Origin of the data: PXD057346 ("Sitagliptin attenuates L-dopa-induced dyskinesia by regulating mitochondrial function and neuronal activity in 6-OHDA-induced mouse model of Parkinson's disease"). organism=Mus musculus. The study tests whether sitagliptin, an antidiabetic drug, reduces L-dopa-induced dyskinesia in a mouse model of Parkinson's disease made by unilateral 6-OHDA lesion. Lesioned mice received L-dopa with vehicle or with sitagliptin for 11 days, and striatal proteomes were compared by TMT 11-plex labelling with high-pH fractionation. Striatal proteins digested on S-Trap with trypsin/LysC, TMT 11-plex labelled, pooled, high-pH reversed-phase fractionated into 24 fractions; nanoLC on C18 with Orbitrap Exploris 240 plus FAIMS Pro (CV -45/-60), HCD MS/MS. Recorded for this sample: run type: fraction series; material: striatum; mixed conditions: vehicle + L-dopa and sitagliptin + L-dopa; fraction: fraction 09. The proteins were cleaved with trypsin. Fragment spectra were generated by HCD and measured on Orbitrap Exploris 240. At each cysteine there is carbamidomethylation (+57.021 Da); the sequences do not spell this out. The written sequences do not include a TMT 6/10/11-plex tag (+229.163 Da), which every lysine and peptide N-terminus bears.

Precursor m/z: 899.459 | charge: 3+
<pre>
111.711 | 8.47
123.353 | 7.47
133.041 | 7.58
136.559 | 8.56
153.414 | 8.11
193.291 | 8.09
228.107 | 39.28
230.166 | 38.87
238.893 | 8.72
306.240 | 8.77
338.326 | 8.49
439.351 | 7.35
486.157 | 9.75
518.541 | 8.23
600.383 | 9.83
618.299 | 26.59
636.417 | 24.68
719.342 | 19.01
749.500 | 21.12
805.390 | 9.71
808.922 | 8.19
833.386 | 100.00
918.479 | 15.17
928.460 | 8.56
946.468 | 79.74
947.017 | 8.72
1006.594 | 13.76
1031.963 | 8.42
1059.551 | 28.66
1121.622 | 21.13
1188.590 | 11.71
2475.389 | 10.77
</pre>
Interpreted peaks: y3 +KLF at 636.417 | y4 +L at 749.500 | y6 +QE at 1006.594 | y7 +D at 1121.622 | b3 +SWD at 618.299 | b4 +T at 719.342 | b5 +N at 833.386 | b6 +L at 946.468 | b7 +I at 1059.551 | b8 +E at 1188.590 | b6-H2O at 928.460 | a5 at 805.390 | a6 at 918.479 | internal ELK at 600.383 | imm C(cam) at 133.041 | tag ion at 230.166
Putative peptide: SWDTNLIECNLDQELKLF (confidence 99%)
PTMs: only the fixed ones
Calculated monoisotopic mass: 2695.3933 Da
Protein match: Microtubule-associated protein 1B (Map1b, P14873)
Residues: 65-82
Measured neutral mass: 2695.355 Da
Specificity: one end was not made by the enzyme